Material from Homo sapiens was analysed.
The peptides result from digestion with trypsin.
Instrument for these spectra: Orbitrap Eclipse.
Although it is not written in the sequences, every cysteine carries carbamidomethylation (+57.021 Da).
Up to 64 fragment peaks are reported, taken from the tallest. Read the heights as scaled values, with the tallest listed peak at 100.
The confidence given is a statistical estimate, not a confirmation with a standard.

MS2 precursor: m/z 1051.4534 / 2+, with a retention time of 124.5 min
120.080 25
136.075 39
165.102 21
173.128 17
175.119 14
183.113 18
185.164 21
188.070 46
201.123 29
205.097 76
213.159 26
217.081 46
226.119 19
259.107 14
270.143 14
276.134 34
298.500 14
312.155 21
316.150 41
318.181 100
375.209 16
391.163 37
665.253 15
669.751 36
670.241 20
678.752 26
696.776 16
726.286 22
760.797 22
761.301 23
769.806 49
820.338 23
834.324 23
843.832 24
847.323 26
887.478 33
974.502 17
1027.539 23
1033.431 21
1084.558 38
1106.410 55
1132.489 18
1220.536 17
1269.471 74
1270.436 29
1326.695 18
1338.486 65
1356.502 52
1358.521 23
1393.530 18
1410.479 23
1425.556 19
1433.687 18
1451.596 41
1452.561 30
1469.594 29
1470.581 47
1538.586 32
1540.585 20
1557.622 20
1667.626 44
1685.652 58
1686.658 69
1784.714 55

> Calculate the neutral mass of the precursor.
Neutral mass = 2 × (m/z − 1.00728) = 2100.892 Da.

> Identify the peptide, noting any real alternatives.
1) FQDMMGHGSDYSLSEVLW (almost certain)

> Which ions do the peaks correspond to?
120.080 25 F immonium
136.075 39 Y immonium
165.102 21 unassigned
173.128 17 internal SL-28
175.119 14 unassigned
183.113 18 internal SL-18
185.164 21 internal VL-28
188.070 46 unassigned
201.123 29 internal SL
205.097 76 y1
213.159 26 internal VL
217.081 46 internal SE
226.119 19 unassigned
259.107 14 b2-17
270.143 14 unassigned
276.134 34 b2
298.500 14 unassigned
312.155 21 unassigned
316.150 41 internal SEV
318.181 100 y2
375.209 16 unassigned
391.163 37 b3
665.253 15 unassigned
669.751 36 b12-18^2+
670.241 20 b12-17^2+
678.752 26 b12^2+
696.776 16 unassigned
726.286 22 b13-18^2+
760.797 22 unassigned
761.301 23 unassigned
769.806 49 b14-18^2+
820.338 23 unassigned
834.324 23 b15-18^2+
843.832 24 unassigned
847.323 26 b7
887.478 33 unassigned
974.502 17 unassigned
1027.539 23 unassigned
1033.431 21 unassigned
1084.558 38 unassigned
1106.410 55 b10
1132.489 18 unassigned
1220.536 17 unassigned
1269.471 74 b11
1270.436 29 unassigned
1326.695 18 unassigned
1338.486 65 b12-18
1356.502 52 b12
1358.521 23 unassigned
1393.530 18 unassigned
1410.479 23 unassigned
1425.556 19 unassigned
1433.687 18 unassigned
1451.596 41 b13-18
1452.561 30 b13-17
1469.594 29 b13
1470.581 47 unassigned
1538.586 32 b14-18
1540.585 20 unassigned
1557.622 20 unassigned
1667.626 44 b15-18
1685.652 58 b15
1686.658 69 b15 M+1
1784.714 55 b16

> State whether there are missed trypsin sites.
Missed cleavages: none.